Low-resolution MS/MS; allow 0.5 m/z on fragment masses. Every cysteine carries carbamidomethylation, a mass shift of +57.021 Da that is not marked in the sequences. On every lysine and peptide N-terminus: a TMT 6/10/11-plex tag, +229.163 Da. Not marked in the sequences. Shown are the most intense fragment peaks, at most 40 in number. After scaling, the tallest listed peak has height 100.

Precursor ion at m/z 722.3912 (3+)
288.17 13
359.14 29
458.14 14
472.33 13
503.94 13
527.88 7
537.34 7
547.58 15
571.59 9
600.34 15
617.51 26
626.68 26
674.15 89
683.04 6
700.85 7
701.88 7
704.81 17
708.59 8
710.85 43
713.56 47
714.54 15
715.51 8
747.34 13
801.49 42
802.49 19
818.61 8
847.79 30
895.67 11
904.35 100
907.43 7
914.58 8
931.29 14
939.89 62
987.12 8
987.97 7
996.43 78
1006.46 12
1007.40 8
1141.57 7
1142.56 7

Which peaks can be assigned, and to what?
y2	288.17
y4	472.33
y7	801.49
y8	914.58
b5	747.34
b6	907.43
b7	1006.46
b7++	503.94
b10++	626.68
b11++	683.04
b14++	847.79
b16++	939.89
b17++	996.43
y10-H2O++	527.88
y11-H2O	1141.57
y11-NH3	1142.56
y13-H2O++	700.85
b10-H2O++	617.51
b11-H2O++	674.15
b17-H2O++	987.12
b1 or y3	359.14
y5 or b4	600.34
y17++ or b15++	904.35
y7 13C	802.49
b7 13C	1007.40

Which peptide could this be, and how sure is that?
- EAGLFCVSGTLSNQIAIR (confident)

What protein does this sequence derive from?
Low specificity L-threonine aldolase (GLY1, P37303), residues 63 to 80.

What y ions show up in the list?
y2, y4, y7 and y8.

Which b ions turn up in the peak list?
b5, b6, b7, b10, b11, b14, b16 and b17.

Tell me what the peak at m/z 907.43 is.
mz=907.43; ion=b6; description=the first 6 residues (EAGLFC), charge 1+